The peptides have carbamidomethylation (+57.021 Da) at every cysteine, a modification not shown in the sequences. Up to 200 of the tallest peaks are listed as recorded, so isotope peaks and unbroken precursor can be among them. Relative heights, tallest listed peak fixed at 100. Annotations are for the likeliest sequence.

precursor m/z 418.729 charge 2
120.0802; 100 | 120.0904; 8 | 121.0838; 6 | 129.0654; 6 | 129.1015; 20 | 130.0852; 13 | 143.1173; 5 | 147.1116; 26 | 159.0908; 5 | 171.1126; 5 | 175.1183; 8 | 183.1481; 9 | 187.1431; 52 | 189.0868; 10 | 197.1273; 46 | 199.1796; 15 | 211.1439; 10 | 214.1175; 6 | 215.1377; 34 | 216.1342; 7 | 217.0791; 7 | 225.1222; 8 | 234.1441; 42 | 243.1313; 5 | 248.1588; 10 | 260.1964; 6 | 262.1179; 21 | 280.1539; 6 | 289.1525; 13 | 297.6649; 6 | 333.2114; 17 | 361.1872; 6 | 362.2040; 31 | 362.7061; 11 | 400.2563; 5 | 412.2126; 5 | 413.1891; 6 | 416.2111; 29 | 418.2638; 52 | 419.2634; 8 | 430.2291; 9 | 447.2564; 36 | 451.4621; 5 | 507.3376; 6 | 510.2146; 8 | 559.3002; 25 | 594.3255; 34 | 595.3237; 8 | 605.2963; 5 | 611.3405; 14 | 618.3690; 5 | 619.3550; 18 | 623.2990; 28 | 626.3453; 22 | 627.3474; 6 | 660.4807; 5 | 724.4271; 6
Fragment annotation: 147.1116 (y1), 234.1441 (y2), 333.2114 (y3), 447.2564 (y4), 594.3255 (y5), 297.6649 (y5++), 243.1313 (b2), 129.1015 (y1-H2O), 130.0852 (y1-NH3), 216.1342 (y2-H2O), 430.2291 (y4-NH3), 289.1525 (y5-NH3++), 225.1222 (b2-H2O), 215.1377 (a2), 362.2040 (a3), 214.1175 (internal NV), 262.1179 (internal FN), 361.1872 (internal FNV), 120.0802 (immonium F), 121.0838 (immonium F iso1), 595.3237 (y5 iso1)
Rank 1: ELFNVSK, highly likely, 95%
PTMs: none | Calculated mass: 835.4440 Da | Taxon: Caenorhabditis elegans | Observed mass: 835.443 Da | Order not fixed by the main ion series: E1-L2

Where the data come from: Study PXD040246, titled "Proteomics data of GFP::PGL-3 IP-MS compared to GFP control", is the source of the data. The sample was prepared from Caenorhabditis elegans. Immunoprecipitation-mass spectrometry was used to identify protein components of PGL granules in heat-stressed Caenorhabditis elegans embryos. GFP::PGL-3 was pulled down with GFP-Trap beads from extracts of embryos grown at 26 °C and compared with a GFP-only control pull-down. Conditions of this sample: material: embryos; treatment: heat stress (26 °C); extract: GFP-Trap immunoprecipitation. Proteolysis: trypsin. The instrument was Orbitrap Exploris 480, and the fragmentation method was HCD.